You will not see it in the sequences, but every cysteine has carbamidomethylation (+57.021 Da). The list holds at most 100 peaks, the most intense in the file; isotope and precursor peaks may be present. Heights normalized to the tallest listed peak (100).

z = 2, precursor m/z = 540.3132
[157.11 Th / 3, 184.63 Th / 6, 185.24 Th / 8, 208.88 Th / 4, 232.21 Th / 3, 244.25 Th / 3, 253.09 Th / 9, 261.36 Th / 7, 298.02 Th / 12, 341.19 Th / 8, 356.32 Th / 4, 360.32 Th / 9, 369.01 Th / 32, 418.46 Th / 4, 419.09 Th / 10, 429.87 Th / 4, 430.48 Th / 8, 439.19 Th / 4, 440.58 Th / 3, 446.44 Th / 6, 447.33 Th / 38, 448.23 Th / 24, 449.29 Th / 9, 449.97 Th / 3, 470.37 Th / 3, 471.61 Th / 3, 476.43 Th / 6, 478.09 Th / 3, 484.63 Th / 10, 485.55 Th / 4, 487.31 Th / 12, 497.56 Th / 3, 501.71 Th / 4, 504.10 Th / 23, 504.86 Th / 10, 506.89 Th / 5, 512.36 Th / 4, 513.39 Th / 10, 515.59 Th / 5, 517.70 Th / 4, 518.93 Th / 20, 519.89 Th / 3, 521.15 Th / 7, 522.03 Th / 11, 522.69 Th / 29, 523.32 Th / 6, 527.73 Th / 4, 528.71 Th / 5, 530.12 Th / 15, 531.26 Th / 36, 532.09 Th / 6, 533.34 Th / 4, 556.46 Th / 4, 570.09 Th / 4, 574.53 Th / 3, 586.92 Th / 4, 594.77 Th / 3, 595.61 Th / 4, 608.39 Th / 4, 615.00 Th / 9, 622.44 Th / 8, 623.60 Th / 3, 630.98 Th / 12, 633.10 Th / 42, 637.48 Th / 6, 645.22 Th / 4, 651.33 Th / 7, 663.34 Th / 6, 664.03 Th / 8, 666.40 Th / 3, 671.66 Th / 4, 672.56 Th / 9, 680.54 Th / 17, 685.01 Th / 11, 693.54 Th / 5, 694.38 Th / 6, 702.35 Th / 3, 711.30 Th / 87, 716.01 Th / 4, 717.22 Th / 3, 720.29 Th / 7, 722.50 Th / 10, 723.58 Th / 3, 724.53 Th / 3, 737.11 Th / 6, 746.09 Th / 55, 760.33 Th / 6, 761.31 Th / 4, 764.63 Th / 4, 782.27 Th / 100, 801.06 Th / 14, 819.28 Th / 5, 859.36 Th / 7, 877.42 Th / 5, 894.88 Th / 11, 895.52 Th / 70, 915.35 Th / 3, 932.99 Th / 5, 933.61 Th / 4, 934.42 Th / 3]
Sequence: ALIAYTSVNK
Estimated confidence: 0.99
Next best: none found
Mods: none
Formula: C49H82N12O15
Monoisotopic mass: 1078.6023 Da
Precursor mass error: +8.9 ppm
Backbone bonds with an ion: 6 of 9
Order taken from the database: A1-L2, Y5-T6, N9-K10
Identified fragments: 360.32 y(3) +VNK | 447.33 y(4) +S | 711.30 y(6) +YT | 782.27 y(7) +A | 895.52 y(8) +I | 185.24 b(2) +AL | 298.02 b(3) +I | 369.01 b(4) +A | 633.10 b(6) +YT | 720.29 b(7) +S | 819.28 b(8) +V | 530.12 y(5)-18 | 877.42 y(8)-18 | 702.35 b(7)-18 | 915.35 b(9)-18 | 157.11 a(2) | 341.19 a(4) | 531.26 precursor-18(2+)

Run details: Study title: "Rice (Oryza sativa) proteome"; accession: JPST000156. The sample derives from Oryza sativa. Conditions of this sample: material: undifferentiated cultured cells; extract: tryptic digest; fraction: IEF fraction 5. Enzyme: trypsin. Instrument of acquisition: LTQ Orbitrap. Expect fragment mass errors of up to 0.5 m/z.